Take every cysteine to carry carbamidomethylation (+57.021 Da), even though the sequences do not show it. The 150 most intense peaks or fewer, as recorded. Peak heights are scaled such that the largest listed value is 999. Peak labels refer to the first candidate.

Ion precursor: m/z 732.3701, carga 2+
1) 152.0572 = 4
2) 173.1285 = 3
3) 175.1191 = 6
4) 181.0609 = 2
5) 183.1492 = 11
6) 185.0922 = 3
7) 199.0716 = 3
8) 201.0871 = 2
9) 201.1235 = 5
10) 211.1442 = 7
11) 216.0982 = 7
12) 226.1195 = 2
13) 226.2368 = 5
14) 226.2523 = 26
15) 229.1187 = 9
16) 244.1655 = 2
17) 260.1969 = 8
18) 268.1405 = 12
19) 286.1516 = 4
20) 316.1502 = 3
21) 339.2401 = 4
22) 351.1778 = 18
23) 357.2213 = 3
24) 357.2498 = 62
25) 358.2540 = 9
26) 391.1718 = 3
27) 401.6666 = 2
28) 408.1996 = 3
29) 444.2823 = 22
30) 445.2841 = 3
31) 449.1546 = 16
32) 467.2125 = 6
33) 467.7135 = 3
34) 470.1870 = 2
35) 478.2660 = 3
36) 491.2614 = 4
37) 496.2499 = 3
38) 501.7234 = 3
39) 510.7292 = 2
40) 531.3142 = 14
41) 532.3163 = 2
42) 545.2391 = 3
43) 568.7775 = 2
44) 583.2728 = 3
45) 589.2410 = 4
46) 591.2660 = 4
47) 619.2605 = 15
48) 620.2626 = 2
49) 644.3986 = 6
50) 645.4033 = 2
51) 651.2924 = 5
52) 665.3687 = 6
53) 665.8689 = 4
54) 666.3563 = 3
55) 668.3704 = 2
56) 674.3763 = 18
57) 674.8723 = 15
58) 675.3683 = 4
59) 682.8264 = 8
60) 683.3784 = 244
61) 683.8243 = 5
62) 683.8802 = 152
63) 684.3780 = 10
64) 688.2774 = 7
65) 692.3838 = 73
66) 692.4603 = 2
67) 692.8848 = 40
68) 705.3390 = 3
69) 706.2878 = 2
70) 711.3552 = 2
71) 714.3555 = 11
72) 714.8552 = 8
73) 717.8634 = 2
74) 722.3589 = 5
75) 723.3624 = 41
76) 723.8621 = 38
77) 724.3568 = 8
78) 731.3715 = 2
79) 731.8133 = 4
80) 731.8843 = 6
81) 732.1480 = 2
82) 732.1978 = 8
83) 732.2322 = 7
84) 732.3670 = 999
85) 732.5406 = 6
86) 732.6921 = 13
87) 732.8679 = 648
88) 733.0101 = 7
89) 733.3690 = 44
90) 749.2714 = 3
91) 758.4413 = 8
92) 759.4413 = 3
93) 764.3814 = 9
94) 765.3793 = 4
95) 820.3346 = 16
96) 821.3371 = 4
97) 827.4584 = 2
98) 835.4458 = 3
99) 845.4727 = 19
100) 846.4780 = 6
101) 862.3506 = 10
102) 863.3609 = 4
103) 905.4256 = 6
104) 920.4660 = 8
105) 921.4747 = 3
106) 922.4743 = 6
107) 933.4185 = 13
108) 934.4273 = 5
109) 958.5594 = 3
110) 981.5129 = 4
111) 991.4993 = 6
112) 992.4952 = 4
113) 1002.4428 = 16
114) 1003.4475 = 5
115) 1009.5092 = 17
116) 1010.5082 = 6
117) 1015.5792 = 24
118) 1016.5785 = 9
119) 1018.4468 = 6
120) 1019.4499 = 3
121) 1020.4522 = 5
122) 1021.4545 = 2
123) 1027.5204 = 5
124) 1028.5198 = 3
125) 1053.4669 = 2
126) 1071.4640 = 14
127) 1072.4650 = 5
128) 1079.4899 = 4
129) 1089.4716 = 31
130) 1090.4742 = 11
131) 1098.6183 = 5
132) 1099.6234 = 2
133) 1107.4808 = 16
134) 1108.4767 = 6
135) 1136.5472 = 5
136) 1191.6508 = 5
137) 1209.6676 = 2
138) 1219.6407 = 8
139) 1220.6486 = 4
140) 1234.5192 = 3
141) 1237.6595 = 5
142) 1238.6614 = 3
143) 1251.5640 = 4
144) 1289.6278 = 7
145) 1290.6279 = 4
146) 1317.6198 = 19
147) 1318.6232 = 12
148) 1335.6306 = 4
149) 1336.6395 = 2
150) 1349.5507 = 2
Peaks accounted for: p++ (732.3670); p++ 13C (732.8679); p-H3PO4++ (683.3784); p-H3PO4++ 13C (683.8802); y3 (357.2498); p++ 13C2 (733.3690); p-H2O++ (723.3624); p-H2O++ 13C (723.8621); b10-H2O (1089.4716); y10 (1015.5792); y4 (444.2823); b12 (1317.6198); y8 (845.4727); b3-H3PO4 (351.1778); b10-H3PO4 (1009.5092); b9-H2O (1002.4428); b3 (449.1546); b10 (1107.4808); b7 (820.3346); b5 (619.2605); y5 (531.3142); b8 (933.4185); b2 (268.1405); b12 13C (1318.6232); int(PL-CO) (183.1492); b10-H2O 13C (1090.4742); p-H3PO4++ 13C2 (684.3780); y10 13C (1016.5785); y3 13C (358.2540); y7 (758.4413); y2 (260.1969); b12-H3PO4 (1219.6407); a12 (1289.6278); b6-H2O (688.2774); int(PL) (211.1442); b10 13C (1108.4767); a8 (905.4256); y6 (644.3986); b10-H3PO4 13C (1010.5082); b8++ (467.2125); y8 13C (846.4780); b9-H3PO4 (922.4743); y11-H3PO4 (1098.6183); b9 (1020.4522); int(LS) (201.1235); b8 13C (934.4273); b9-H2O 13C (1003.4475); b7-H3PO4 (722.3589); a5 (591.2660); b12-H3PO4 13C (1220.6486); a10 (1079.4899); a12 13C (1290.6279); b7 13C (821.3371); y3-H2O (339.2401); int(SP) (185.0922); y9 (958.5594); int(LS-CO) (173.1285); b9-H2O++ (501.7234); y4 13C (445.2841); b10-H2O++ (545.2391); b4-H3PO4 (408.1996); b8-H3PO4 (835.4458); b8++ 13C (467.7135); y7 13C (759.4413); y5 13C (532.3163); y8-H2O (827.4584); b6 (706.2878); y6 13C (645.4033); b5 13C (620.2626); y11-H3PO4 13C (1099.6234); b9++ (510.7292); b9 13C (1021.4545); b7-H2O++ (401.6666)
Possible peptides:
- (-17.03)-QRT(+79.97)GLSNLSSPLK (prob. 99%)
Molecular formula: C59H103N18O23P | Calculated monoisotopic mass: 1462.7181 Da | Error: +5.1 ppm | Matched intensity: 84% | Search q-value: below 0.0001 | Order not fixed by the main ion series: Q1-R2

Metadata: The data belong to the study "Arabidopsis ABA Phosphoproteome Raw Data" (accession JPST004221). Species of origin: Arabidopsis thaliana. Conditions of this sample: strain: Col-0; genotype: wild type; material: shoot; treatment: abscisic acid (ABA); dose: 50 µM; time: 90 min; extract: phosphopeptide enrichment (HAMMOC). The digest was prepared with trypsin. MS instrument: Q Exactive | fragmentation: HCD.